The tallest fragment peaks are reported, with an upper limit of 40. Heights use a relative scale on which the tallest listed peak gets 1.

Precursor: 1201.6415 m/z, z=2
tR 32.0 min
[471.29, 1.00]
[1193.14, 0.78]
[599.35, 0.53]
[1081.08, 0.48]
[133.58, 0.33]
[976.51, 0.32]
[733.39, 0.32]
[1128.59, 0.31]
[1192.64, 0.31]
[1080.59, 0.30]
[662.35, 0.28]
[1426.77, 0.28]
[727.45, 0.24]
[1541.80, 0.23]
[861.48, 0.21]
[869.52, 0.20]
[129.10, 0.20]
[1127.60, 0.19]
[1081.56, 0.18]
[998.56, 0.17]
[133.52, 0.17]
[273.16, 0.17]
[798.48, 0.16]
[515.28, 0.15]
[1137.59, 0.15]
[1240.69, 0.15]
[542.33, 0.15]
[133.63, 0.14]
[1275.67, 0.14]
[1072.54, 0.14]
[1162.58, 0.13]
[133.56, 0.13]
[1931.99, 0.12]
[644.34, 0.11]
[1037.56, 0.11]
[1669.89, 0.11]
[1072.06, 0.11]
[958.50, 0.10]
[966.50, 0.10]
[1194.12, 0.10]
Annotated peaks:
129.10: y1-18
273.16: internal SGK
471.29: y4
515.28: b5
542.33: y5
599.35: y6
644.34: b6-18
662.35: b6
727.45: y7
733.39: b7
798.48: y8
861.48: b8
869.52: y9
958.50: b9-18
966.50: b18^2+
976.51: b9
998.56: y10
1080.59: y20^2+
1127.60: y11
1128.59: b21^2+
1162.58: b10
1192.64: parent-18^2+
1193.14: parent-17^2+
1240.69: y12
1275.67: b11
1426.77: y13
1541.80: y14
1669.89: y15
1931.99: b18
Putative peptide: IESGKFAKDWLEEAAKGAPNLK
How sure: confident
Also possible: -
Error: +1.8 ppm; Explained intensity: 79%; Bonds covered: 16 of 21; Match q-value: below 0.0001; Protein: Ketol-acid reductoisomerase (NADP(+)) (ilvC, B2URB8); Position in protein: 280-301; Taxon: Akkermansia muciniphila

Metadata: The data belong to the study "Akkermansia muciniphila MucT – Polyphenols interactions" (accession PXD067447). The sample comes from Akkermansia muciniphila ATCC BAA-835. Recorded for this sample: strain: MucT (ATCC BAA-835); material: cells; medium: basal medium; treatment: vehicle control; time: 21 h. Proteolytic enzyme: trypsin. Note that the data were acquired on Orbitrap Exploris 480 with HCD fragmentation.